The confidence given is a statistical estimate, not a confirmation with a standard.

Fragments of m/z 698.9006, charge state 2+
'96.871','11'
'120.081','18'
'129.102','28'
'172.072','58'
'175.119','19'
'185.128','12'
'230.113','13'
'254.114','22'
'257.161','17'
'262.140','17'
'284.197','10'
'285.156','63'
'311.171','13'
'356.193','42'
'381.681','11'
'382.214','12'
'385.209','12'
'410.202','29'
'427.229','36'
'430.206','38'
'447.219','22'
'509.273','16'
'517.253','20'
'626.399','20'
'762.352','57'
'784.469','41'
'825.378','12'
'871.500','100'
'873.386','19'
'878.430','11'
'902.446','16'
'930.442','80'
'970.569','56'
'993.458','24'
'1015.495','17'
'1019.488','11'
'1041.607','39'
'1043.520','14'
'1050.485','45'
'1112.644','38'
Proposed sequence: [Carbamidomethyl]-GGIAAVSGTPVAALR [70%]
Measured neutral mass: 1395.787 Da
Marked peaks: 172.072: b2, 175.119: y1, 185.128: internal IA, 257.161: a3, 285.156: b3, 356.193: b4, 427.229: b5, 626.399: y6, 784.469: y8, 871.500: y9, 970.569: y10, 1041.607: y11, 1112.644: y12

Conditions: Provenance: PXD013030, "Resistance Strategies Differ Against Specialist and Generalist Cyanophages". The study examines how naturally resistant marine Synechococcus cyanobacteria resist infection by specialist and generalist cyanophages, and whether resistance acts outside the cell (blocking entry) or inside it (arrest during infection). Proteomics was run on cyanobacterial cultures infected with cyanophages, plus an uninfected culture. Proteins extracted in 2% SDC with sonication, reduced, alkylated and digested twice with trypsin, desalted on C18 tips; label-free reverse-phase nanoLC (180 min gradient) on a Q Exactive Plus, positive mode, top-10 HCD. The sample: organism: Synechococcus; treatment: cyanophage infection. Digested with trypsin. How were the ions fragmented? By HCD.